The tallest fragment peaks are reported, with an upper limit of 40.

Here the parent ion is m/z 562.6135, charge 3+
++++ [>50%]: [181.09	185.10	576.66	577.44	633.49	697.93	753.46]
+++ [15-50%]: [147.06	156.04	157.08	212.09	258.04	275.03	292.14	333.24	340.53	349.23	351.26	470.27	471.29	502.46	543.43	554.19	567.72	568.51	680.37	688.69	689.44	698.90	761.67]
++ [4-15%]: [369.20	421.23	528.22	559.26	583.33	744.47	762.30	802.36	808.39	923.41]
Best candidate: YQELPNSGPPHDR[+10.0083]R[+10.0083] (0.99)
Mods: a heavy SILAC label on R13 and a heavy SILAC label on R14; Chemical formula: C59[13C]12H108N16[15N]8O23; Error: +0.1 ppm; Taxon: Homo sapiens; Neutral mass: 1684.819 Da
Marked peaks: {"185.10": "y1", "275.03": "b2-NH3", "292.14": "b2", "333.24": "y2-H2O", "351.26": "y2", "421.23": "b3", "528.22": "y9²⁺", "576.66": "y10²⁺", "633.49": "y11²⁺", "697.93": "y12²⁺", "762.30": "y13²⁺"}

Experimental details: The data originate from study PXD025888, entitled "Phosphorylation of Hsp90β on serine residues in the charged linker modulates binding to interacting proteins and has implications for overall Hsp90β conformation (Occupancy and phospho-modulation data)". The sample material stems from Homo sapiens. Data were collected on Orbitrap Fusion. Expect fragment mass errors of up to 0.5 m/z.